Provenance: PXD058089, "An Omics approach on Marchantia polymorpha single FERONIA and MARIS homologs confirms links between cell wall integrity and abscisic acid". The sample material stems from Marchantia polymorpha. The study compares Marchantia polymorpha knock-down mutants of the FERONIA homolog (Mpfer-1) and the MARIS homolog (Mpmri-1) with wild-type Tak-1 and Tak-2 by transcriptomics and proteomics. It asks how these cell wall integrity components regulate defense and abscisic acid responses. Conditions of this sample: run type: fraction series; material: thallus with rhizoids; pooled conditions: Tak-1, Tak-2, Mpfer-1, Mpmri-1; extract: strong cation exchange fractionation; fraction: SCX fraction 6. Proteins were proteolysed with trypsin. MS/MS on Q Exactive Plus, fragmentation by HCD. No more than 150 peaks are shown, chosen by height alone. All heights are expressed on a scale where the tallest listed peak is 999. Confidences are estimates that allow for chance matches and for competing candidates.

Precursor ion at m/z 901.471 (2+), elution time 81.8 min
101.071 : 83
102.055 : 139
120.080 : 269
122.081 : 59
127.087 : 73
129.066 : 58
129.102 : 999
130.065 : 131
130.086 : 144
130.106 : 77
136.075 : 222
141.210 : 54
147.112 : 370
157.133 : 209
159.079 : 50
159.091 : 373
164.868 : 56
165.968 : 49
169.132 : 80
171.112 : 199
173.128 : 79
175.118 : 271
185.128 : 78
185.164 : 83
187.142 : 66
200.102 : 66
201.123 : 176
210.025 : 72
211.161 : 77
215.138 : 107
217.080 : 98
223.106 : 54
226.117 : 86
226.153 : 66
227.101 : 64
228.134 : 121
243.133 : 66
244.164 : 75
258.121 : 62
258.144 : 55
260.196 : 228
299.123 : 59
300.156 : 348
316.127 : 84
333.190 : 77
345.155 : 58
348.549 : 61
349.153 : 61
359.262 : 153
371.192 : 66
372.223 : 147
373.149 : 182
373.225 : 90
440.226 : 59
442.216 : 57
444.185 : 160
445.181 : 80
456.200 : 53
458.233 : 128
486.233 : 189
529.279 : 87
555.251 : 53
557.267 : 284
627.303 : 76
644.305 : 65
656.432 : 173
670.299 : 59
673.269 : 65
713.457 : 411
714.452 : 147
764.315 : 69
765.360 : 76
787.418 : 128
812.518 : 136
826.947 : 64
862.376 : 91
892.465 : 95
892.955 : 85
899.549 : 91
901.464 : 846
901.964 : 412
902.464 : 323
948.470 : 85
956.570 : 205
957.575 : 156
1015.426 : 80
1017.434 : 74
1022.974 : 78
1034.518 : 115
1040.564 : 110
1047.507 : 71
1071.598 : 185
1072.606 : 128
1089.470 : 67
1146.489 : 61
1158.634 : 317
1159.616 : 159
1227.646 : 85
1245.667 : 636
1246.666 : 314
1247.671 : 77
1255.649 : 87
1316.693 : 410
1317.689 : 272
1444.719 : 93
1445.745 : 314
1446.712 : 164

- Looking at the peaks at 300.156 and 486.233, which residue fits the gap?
  Gap of 186.077 observed, consistent with residue mass 186.079 for tryptophan (W).

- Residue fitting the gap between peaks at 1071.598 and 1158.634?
  It works out to 87.036, which fits serine (S) (residue mass 87.032).

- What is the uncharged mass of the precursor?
  M = (m/z − 1.00728) × 2 = 1800.927 Da.

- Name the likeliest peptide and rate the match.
  LGEWASSDGSVGPSIVIK
How sure: 0.99

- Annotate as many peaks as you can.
    147.112 y_1
  260.196 y_2
  359.262 y_3
  656.432 y_6
  713.457 y_7
  812.518 y_8
  899.549 y_9
  956.570 y_10
  1071.598 y_11
  1158.634 y_12
  1245.667 y_13
  1316.693 y_14
  171.112 b_2
  300.156 b_3
  486.233 b_4
  557.267 b_5
  644.305 b_6
  1089.470 b_11
  1146.489 b_12
  129.102 y_1-18
  130.086 y_1-17
  1227.646 y_13-18
  892.465 precursor-18^2
  892.955 precursor-17^2
  901.464 precursor^2
  345.155 int(WAS)
  373.149 int(GEW)
  444.185 int(GEWA)
  102.055 imm(E)
  159.091 imm(W)
  130.106 y_1-18+i
  901.964 precursor^2+i
  902.464 precursor^2+2i
  957.575 y_10+i
  1072.606 y_11+i
  1246.666 y_13+i
  1247.671 y_13+2i
  1317.689 y_14+i